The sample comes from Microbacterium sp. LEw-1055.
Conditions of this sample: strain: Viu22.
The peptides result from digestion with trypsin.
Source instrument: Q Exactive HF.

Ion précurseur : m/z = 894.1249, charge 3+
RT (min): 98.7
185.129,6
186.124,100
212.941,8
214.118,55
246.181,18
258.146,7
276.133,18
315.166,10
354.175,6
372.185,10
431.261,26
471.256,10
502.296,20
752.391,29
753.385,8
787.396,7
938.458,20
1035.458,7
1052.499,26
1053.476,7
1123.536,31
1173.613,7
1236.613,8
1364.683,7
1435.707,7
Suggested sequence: NVTGVTTNPTIFAGALANGESYAGQVK
Confidence: secure
Modified residues: none; Molecular formula: C117H186N32O40; Precursor error: +0.9 ppm; Intensity explained: 92%; Bonds covered: 15 of 26; Measured neutral mass: 2679.353 Da
Ion assignments: y2 = 246.181, y4 = 431.261, y5 = 502.296, y7 = 752.391, y9 = 938.458, y10 = 1052.499, y11 = 1123.536, y12 = 1236.613, y14 = 1364.683, y15 = 1435.707, b2 = 214.118, b3 = 315.166, b4 = 372.185, b5 = 471.256, b8 = 787.396, b4-H2O = 354.175, a2 = 186.124, internal AL = 185.129, internal VTG = 258.146, internal FAG = 276.133